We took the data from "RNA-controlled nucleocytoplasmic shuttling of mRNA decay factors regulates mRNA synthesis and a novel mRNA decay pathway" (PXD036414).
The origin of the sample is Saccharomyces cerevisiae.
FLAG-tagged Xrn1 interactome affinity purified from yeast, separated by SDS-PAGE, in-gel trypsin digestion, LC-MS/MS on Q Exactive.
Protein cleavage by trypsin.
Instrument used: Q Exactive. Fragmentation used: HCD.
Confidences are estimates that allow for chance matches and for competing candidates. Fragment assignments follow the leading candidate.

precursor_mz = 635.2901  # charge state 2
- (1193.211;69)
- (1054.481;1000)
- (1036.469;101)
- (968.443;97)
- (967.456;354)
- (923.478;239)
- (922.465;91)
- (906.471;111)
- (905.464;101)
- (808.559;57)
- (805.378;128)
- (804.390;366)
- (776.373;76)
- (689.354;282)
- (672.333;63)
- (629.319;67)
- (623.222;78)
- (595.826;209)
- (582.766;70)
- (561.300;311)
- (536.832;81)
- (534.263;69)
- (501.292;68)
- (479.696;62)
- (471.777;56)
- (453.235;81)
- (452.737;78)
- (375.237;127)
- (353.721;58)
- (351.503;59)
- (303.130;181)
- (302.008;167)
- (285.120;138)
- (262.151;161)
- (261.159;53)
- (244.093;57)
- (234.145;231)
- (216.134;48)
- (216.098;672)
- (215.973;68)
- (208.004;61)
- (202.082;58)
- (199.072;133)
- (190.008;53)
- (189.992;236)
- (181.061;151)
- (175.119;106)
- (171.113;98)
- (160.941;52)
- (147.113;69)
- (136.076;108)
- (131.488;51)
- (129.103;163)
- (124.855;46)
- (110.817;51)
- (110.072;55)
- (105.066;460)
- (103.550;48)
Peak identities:
136.076 → imm(Y)
175.119 → y1
199.072 → b2-17
216.098 → b2
244.093 → internal DQ
262.151 → y2
285.120 → b3-18
303.130 → b3
375.237 → y3
561.300 → y5
582.766 → y10-18^2
672.333 → y6-17
689.354 → y6
804.390 → y7
967.456 → y8
1036.469 → y9-18
1054.481 → y9
Rank 1: SQSYDQGEISR, firm, 99%
PTMs: none
Molecular formula: C51H80N16O22
Theoretical neutral mass: 1268.5633 Da
Error: +1.8 ppm
Bond coverage: 8 of 10
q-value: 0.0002
From protein: Protein SLF1 (SLF1, Q12034)
Protein positions: 427-437
Taxon: Saccharomyces cerevisiae
Residues whose order the peaks leave open: S1-Q2, G7-E8